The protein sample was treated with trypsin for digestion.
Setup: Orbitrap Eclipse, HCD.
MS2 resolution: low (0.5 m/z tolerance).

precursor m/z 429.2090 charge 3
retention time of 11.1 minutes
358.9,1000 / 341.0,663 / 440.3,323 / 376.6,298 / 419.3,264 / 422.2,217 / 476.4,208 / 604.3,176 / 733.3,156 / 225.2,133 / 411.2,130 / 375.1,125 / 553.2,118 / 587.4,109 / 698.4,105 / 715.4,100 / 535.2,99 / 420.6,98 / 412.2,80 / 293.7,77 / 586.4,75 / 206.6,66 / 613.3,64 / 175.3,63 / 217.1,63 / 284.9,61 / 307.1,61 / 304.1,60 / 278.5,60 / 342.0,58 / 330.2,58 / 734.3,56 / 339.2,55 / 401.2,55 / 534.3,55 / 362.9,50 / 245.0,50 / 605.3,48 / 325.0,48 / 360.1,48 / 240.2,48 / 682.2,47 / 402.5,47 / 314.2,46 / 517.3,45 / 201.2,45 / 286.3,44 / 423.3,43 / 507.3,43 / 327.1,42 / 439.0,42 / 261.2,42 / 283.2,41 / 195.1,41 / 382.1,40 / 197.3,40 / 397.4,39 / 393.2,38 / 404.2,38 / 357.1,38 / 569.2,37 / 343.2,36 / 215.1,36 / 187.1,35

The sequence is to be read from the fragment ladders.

With m/z 429.2090 and charge 3+, the precursor has a neutral mass of 1284.605 Da.

The y ions, taken from the C-terminus, build up from water plus a proton (19.018):
y1 175.3: +156.3 = R
y2 304.1: +128.8 = E
y3 375.1: +71.0 = A
y4 476.4: +101.3 = T
y5 604.3: +127.9 = K/Q
y6 733.3: +129.0 = E
Remaining mass between the last y ion and MH+: 552.3 = an unread stretch

b series, reading in from the N-terminus, initial value a proton (1.007):
b2 225.2: +224.2 = perhaps H + S (order unknown)
b3 339.2: +114.0 = N
b4 440.3: +101.1 = T
b5 553.2: +112.9 = L/I

Sequence with mass gaps: [224.2 Da]NTLE(K/Q)TAER. L stands for leucine or isoleucine, which have the same mass.

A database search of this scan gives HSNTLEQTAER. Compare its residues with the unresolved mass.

HS weighs 224.091, for the gap of 224.2.
Its calculated mass is 1284.606 Da, and the precursor gives 1284.605.

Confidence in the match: confident
Fragment matches: 175.3 y1, 225.2 b2, 304.1 y2, 339.2 b3, 375.1 y3, 422.2 b4-H2O, 423.3 b4-H2O iso1, 440.3 b4, 476.4 y4, 535.2 b5-H2O, 553.2 b5, 604.3 y5, 605.3 y5 iso1, 715.4 y6-H2O, 733.3 y6, 734.3 y6 iso1